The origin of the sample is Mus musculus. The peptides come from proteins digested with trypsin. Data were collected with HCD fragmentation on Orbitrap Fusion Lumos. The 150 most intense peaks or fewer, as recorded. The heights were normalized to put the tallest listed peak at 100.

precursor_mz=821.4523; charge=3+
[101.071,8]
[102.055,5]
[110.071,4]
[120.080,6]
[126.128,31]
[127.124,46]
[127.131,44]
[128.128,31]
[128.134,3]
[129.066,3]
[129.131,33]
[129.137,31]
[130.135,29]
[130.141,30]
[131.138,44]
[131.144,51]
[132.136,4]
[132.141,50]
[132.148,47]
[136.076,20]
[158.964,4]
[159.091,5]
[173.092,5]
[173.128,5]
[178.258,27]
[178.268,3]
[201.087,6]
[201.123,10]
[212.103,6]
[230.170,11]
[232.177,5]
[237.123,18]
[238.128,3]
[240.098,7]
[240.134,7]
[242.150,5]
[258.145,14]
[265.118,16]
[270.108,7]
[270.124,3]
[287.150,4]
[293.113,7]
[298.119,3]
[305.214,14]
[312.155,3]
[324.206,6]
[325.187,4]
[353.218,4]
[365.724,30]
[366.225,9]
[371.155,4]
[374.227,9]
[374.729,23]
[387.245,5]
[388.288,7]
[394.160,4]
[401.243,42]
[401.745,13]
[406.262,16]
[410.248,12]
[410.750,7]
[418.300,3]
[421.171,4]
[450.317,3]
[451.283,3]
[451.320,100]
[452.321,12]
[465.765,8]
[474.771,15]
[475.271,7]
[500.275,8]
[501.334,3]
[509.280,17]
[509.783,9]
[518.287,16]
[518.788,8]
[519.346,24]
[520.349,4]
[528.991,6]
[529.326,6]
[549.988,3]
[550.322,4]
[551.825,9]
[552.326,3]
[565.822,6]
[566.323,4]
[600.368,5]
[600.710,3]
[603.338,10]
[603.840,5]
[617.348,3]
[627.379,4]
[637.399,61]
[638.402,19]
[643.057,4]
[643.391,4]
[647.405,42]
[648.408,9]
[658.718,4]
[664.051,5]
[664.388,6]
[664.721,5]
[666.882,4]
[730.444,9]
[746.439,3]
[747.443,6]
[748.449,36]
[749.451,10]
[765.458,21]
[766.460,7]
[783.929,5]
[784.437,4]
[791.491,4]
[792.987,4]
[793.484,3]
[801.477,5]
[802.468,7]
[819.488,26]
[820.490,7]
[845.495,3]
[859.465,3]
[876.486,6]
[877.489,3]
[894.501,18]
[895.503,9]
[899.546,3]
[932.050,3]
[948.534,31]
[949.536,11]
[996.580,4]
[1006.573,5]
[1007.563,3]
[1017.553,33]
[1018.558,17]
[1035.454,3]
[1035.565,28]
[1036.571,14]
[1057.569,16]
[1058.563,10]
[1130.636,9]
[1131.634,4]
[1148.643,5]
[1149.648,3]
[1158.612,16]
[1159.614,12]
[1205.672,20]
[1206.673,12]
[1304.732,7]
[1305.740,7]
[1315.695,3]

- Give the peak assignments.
  451.320 = y1+; 637.399 = y2+; 765.458 = y3+; 894.501 = y4+; 1057.569 = y5+; 1158.612 = y6+; 406.262 = b1+; 519.346 = b2+; 647.405 = b3+; 748.449 = b4+; 819.488 = b5+; 948.534 = b6+; 1035.565 = b7+; 1148.643 = b8+; 1205.672 = b9+; 1304.732 = b10+; 747.443 = y3-H2O+; 876.486 = y4-H2O+; 501.334 = b2-H2O+; 730.444 = b4-H2O+; 801.477 = b5-H2O+; 802.468 = b5-NH3+; 1017.553 = b7-H2O+; 1130.636 = b8-H2O+; 791.491 = a5+; 1007.563 = a7+; 173.092 = internal TA; 173.128 = internal SL-CO; 201.087 = internal AE; 201.123 = internal SL; 237.123 = internal TY-CO; 240.134 = internal SLG-H2O; 242.150 = internal IQ; 258.145 = internal SLG; 265.118 = internal TY; 293.113 = internal YE; 394.160 = internal TYE; 421.171 = internal YEQ; 101.071 = immonium Q; 102.055 = immonium E; 136.076 = immonium Y; 159.091 = immonium W; 305.214 = tag ion; 126.128 = reporter ion; 127.124 = reporter ion; 127.131 = reporter ion; 128.128 = reporter ion; 128.134 = reporter ion; 129.131 = reporter ion; 129.137 = reporter ion; 130.135 = reporter ion; 130.141 = reporter ion; 131.138 = reporter ion; 131.144 = reporter ion; 132.136 = reporter ion; 132.141 = reporter ion; 132.148 = reporter ion; 238.128 = internal TY-CO isotope; 452.321 = y1+ isotope; 520.349 = b2+ isotope; 638.402 = y2+ isotope; 648.408 = b3+ isotope; 749.451 = b4+ isotope; 766.460 = y3+ isotope; 820.490 = b5+ isotope; 877.489 = y4-H2O+ isotope; 895.503 = y4+ isotope; 949.536 = b6+ isotope; 1018.558 = b7-H2O+ isotope; 1036.571 = b7+ isotope; 1058.563 = y5+ isotope; 1131.634 = b8-H2O+ isotope; 1149.648 = b8+ isotope; 1159.614 = y6+ isotope; 1206.673 = b9+ isotope; 1305.740 = b10+ isotope

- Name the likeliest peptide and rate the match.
  * (+304.21)-TIQTAESLGVTYEQWK(+304.21) 99%

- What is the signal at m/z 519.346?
  That peak, m/z 519.346, is b2+: the first 2 residues (TI), charge 1+.